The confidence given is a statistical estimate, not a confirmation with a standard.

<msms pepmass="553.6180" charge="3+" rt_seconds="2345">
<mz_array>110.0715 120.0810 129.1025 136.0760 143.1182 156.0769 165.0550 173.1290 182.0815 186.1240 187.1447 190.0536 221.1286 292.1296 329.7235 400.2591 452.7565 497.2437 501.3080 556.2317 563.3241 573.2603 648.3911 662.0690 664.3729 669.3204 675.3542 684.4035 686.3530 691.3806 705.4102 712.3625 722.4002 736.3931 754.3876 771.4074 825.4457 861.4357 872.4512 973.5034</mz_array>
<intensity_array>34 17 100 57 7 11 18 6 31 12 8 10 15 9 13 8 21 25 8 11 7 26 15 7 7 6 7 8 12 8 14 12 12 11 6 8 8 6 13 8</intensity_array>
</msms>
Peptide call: TKDNNLTTGKIYQY
Posterior probability: 0.90
Mods: none | Elemental formula: C73H115N19O25 | Theoretical neutral mass: 1657.8312 Da | Share of listed intensity explained: 32% | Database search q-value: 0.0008 | Observed mass: 1657.832 Da | Stretches of unproven order: T1-N5, G9-Y12
Annotation:
m/z 136.0760: immonium Y
m/z 182.0815: y1
m/z 292.1296: y2-H2O
m/z 400.2591: int(TGKI)
m/z 556.2317: b5-NH3
m/z 573.2603: b5
m/z 669.3204: b6-NH3
m/z 675.3542: b12++
m/z 686.3530: b6
m/z 754.3876: y6-NH3
m/z 771.4074: y6
m/z 872.4512: y7
m/z 973.5034: y8

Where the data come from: Organisms in this study: Escherichia coli and Homo sapiens. Conditions of this sample: strain: A549; material: cells. Sample preparation did not include digestion with a protease. How were the spectra acquired? On Orbitrap Exploris 480, using HCD.